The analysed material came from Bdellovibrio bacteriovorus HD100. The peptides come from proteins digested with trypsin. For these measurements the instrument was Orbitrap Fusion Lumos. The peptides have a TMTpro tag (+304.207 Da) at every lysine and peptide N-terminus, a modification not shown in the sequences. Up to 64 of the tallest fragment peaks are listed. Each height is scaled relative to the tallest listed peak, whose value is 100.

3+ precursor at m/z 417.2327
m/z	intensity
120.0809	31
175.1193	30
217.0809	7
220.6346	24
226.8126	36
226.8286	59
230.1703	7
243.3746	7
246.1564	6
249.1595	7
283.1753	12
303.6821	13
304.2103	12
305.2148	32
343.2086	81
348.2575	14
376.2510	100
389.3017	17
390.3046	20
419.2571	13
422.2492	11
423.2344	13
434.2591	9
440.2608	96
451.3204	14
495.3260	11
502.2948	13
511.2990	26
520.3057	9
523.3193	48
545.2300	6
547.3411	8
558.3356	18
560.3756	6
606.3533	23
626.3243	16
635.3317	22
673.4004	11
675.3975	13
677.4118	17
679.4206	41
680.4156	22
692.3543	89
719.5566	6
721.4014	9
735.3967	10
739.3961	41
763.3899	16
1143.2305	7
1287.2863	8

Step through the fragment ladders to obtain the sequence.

The 3+ precursor at m/z 417.2327 corresponds to a neutral mass of 1248.676 Da.

Start at 19.018 (water plus a proton) and follow the y series from the C-terminus:
y1 175.1193: +156.1015 = R
y2 246.1564: +71.0371 = A
y3 343.2086: +97.0522 = P
y4 440.2608: +97.0522 = P
y5 511.2990: +71.0382 = A
y6 626.3243: +115.0253 = D
Final y -> MH+: 623.36 = possibly R + Y, after taking off the terminal +304.21 (order not shown)

b ions, from the N-terminus, starting at a proton (1.007):
b1 376.2510: +375.2437 = A with the terminal +304.21
b2 523.3193: +147.0683 = F
b4 739.3961: +216.0768 = possibly C + L/I, or D + T, or E + S (order not shown)

b 523.3193 plus y 626.3243 differs from the neutral mass plus two protons by 101.05 = T

The matched peptide is AFTDAPPAR, calculated mass 1248.679 Da.

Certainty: very high
Fragment ions: 120.0809 is immonium F, 175.1193 is y1, 217.0809 is internal-TD, 220.6346 is y4++, 246.1564 is y2, 305.2148 is intact tag, 343.2086 is y3, 348.2575 is a1, 376.2510 is b1, 422.2492 is y4-H2O, 423.2344 is y4-NH3, 440.2608 is y4, 495.3260 is a2, 511.2990 is y5, 523.3193 is b2, 606.3533 is b3-H2O, 626.3243 is y6, 739.3961 is b4